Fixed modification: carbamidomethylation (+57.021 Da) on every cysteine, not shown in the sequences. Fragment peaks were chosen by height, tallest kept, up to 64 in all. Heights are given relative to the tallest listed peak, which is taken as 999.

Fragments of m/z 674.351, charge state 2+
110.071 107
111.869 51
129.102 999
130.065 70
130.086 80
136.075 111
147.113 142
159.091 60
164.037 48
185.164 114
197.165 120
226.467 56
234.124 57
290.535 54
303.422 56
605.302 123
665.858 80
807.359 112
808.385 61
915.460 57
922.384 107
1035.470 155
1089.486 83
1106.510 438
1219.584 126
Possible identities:
  KIALDSDGNWTK	near certain
Modifications: none | Formula: C59H94N16O20 | Explained intensity: 70% | Backbone bonds with an ion: 7 of 11 | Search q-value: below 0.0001 | Protein match: Glycine--tRNA ligase beta subunit (glyS, A0ABM5LYU8) | Location: 78-89 | Species: Bacillus atrophaeus
Fragment matches:
| m/z | ion |
|---|---|
| 129.102 | y1-H2O |
| 130.086 | y1-NH3 |
| 147.113 | y1 |
| 159.091 | Imm-W |
| 605.302 | y5 |
| 807.359 | y7 |
| 922.384 | y8 |
| 1035.470 | y9 |
| 1089.486 | y10-NH3 |
| 1106.510 | y10 |
| 1219.584 | y11 |

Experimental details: Source organism: Bacillus atrophaeus ATCC 9372. The sample: strain: ATCC 9372; material: spores; extract: SDS-PAGE single band, trypsin digest. Peptides were generated by digestion with trypsin. Mass spectrometer used: Q Exactive HF.